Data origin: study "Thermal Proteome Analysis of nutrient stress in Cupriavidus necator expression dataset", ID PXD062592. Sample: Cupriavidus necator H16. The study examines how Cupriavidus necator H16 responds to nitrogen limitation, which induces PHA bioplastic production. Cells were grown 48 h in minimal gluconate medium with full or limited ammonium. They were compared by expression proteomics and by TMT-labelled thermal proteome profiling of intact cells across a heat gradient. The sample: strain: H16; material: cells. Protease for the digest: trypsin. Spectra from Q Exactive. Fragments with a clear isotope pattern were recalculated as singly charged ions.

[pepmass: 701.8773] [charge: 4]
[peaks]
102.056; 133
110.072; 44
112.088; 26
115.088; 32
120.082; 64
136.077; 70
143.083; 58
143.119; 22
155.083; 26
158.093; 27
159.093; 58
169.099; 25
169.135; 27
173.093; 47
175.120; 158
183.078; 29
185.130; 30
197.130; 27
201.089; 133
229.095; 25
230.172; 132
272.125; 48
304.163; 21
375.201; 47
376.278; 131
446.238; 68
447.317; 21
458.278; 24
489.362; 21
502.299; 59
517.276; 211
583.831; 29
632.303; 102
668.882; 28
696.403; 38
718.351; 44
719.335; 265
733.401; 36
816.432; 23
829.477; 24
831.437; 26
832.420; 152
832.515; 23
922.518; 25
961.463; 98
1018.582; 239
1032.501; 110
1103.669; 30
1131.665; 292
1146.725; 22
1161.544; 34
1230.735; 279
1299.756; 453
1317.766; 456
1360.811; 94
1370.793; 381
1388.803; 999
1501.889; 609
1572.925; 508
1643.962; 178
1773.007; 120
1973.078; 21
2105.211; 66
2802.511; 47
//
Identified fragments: y1 175.120, y2 304.163, y3 375.201, y4 446.238, y5 517.276, y6 632.303, y7 719.335, y8 832.420, y9 961.463, y10 1032.501, y11 1161.544, b3 832.515, b5 1018.582, b6 1131.665, b7 1230.735, b8 1317.766, b9 1388.803, b10 1501.889, b11 1572.925, b12 1643.962, b13 1773.007, b14++ 922.518, b15 1973.078, y1-NH3 158.093, b8-H2O 1299.756, b9-H2O 1370.793, a6 1103.669, a9 1360.811, AA-CO internal 115.088, AA internal 143.083, AE-CO internal 173.093, AE-H2O internal 183.078, AI internal 185.130, AE internal 201.089, AAE internal 272.125, imm. E 102.056, imm. R-NH3 112.088, intact tag 230.172
Possible identities:
1. [TMT6plex]-MNK[TMT6plex]GELVSAIAAEAELSN[Deamidated]AAAER (very high, 99%)
PTMs: a TMT 6/10/11-plex tag on the N-terminus, a TMT 6/10/11-plex tag on K3 and deamidation on N18
Elemental formula: C113[13C]8H204N30[15N]2O41S
Calculated mass: 2803.4792 Da
Error: +0.3 ppm
Matched intensity: 87%
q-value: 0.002
Source protein: DNA-binding protein HU family (hupB3, Q0K1U9)
Position in protein: 1-23
Organism: Cupriavidus necator
Precursor neutral mass: 2803.480 Da
Residues the ladder does not order: M1-K3, G4-E5